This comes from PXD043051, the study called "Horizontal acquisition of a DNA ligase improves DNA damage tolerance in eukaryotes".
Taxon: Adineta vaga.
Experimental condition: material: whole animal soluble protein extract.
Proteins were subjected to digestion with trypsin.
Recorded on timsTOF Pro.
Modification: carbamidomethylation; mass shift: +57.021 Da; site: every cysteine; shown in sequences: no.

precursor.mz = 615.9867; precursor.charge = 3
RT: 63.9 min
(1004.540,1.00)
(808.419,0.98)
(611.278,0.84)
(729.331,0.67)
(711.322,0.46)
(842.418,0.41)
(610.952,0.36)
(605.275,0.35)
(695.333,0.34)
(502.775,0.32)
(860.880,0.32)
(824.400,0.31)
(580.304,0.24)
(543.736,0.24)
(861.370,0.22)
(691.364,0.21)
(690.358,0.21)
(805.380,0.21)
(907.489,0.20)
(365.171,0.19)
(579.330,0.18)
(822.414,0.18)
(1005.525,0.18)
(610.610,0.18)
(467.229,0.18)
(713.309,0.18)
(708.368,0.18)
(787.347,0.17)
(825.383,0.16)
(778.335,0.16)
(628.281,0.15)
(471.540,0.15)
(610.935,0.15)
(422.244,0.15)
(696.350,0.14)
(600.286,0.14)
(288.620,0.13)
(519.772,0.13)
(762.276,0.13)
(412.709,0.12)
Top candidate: TFHNQTIPVLDLYER
Match probability: 99%
Monoisotopic mass: 1844.9421 Da | Intensity explained: 55% | Measured neutral mass: 1844.938 Da
Fragment matches: 365.171 [b6²⁺], 412.709 [b7-H2O²⁺], 467.229 [y3], 502.775 [y8²⁺], 519.772 [b9²⁺], 580.304 [y4], 600.286 [a5], 628.281 [b5], 690.358 [b12²⁺], 695.333 [y5], 711.322 [b6-H2O], 729.331 [b6], 808.419 [y6], 824.400 [b7-H2O], 825.383 [b7-NH3], 842.418 [b7], 907.489 [y7], 1004.540 [y8]